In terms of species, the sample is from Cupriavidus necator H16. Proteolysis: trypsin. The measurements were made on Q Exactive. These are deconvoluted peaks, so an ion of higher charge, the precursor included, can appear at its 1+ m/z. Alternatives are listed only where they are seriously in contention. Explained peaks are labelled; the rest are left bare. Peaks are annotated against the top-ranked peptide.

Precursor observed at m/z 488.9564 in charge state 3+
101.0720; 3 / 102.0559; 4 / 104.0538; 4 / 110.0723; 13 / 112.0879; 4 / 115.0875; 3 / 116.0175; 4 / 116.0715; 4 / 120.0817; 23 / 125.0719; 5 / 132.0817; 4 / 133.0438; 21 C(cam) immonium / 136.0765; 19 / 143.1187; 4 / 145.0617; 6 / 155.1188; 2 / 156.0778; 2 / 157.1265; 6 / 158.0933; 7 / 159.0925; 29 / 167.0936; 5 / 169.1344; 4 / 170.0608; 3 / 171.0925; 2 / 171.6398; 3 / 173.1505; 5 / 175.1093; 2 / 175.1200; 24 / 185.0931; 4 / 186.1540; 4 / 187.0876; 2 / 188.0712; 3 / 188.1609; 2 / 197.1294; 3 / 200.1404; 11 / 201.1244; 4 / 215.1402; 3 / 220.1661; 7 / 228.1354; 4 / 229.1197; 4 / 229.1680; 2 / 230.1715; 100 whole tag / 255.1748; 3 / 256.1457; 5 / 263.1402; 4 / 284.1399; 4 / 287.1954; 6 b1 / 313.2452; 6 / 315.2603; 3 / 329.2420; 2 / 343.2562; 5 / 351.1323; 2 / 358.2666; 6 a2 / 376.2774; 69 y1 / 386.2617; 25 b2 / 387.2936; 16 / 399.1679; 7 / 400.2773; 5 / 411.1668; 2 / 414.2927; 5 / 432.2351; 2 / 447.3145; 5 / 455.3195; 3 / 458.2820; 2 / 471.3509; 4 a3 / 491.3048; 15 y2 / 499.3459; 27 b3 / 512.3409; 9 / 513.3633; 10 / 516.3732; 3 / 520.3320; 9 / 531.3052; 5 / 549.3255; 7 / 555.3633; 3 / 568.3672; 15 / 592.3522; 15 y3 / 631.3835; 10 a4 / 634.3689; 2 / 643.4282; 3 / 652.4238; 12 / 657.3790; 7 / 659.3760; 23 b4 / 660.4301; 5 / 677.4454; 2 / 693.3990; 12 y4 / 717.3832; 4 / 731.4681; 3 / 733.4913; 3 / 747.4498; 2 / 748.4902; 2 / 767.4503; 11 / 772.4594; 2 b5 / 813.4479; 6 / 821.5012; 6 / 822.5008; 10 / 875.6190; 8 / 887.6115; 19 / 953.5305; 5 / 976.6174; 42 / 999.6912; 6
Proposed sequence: [TMT6plex]-GVLC[Carbamidomethyl]ITTDK[TMT6plex] - 99%
Modifications: a TMT 6/10/11-plex tag on the N-terminus, carbamidomethylation on C4 and a TMT 6/10/11-plex tag on K9 | Precursor error: +3.4 ppm | Intensity explained: 38% | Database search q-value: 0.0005 | Organism: Cupriavidus necator | Neutral mass: 1463.847 Da | Order not fixed by the main ion series: none